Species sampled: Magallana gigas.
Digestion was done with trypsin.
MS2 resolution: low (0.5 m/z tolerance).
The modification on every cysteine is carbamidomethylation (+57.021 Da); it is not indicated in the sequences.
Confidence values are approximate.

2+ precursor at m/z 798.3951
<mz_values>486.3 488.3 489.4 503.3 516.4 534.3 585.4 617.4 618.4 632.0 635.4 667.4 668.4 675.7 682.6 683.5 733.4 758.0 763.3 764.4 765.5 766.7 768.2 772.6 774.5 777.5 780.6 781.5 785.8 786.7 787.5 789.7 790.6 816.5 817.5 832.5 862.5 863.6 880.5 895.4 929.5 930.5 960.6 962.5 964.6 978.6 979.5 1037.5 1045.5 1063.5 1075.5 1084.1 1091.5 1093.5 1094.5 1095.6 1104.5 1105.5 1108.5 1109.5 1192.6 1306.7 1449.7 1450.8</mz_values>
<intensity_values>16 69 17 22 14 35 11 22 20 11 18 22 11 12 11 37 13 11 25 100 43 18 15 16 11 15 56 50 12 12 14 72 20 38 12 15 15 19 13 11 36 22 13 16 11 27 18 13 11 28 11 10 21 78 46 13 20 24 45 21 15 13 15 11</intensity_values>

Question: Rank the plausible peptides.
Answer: TGMNVDDVFTNLAAK
Probability correct: 90%
Other contenders: n/a

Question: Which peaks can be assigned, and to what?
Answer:
764.4,y7
1093.5,y10
789.7,parent-H2O^2
1094.5,y10 13C
765.5,y7 13C
1063.5,b10-NH3
978.6,y9
617.4,y6
503.3,b5
863.6,y8
486.3,b5-NH3
1192.6,y11
1449.7,b14
832.5,b8
516.4,y5
733.4,b7
960.6,y9-H2O
1306.7,y12
1075.5,y10-H2O
1450.8,b14 13C

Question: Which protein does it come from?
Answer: Ras-related protein Rab-5B (CGI_10027132, K1PWR7), residues 775 to 789; the same sequence is also encoded elsewhere (other genes: 8).

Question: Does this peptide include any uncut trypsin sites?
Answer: There are none.

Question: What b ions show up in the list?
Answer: b5, b7, b8 and b14.